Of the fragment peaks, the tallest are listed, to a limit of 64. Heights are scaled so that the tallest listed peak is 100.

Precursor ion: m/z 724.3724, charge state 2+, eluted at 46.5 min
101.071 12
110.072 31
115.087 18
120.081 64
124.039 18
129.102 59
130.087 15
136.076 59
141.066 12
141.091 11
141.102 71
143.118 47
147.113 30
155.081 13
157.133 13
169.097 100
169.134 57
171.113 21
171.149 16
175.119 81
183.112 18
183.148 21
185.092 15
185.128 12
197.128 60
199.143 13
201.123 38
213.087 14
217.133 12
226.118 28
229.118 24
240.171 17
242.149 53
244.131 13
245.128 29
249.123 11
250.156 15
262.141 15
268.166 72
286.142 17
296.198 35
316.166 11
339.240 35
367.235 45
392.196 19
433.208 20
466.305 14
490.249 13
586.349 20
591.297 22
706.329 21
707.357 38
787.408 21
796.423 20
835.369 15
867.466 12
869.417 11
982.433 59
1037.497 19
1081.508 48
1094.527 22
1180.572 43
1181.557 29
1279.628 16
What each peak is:
b2: 169.097
b3: 268.166
a2: 141.102
F immonium: 120.081
y8: 982.433
y1-H2O: 129.102
y9: 1081.508
b4: 367.235
y10: 1180.572
internal PVV: 296.198
a4: 339.240
y1: 147.113
y5: 591.297
y6: 706.329
a3: 240.171
y11: 1279.628
y2: 262.141
y7: 835.369
y1-NH3: 130.087
b3-H2O: 250.156
b5: 466.305
y4: 490.249
y2-H2O: 244.131
Best candidate: APVVVFEDTDIDK - 0.99
Modified residues: none; Theoretical neutral mass: 1446.7242 Da; Matched intensity: 45%; Cleavages seen: 10 of 12; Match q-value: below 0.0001; From protein: Gamma-aminobutyraldehyde dehydrogenase (OGH68_26705, A0ABY6ICG6); Taxon: Streptomyces peucetius; Neutral mass: 1446.730 Da

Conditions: The specimen is from Streptomyces peucetius subsp. caesius. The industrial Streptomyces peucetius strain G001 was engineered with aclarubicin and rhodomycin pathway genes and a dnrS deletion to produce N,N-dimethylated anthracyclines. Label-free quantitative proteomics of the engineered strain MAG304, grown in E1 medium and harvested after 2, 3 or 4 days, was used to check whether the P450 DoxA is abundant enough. The digesting enzyme was trypsin. Spectra were acquired by HCD fragmentation; the instrument was Q Exactive HF.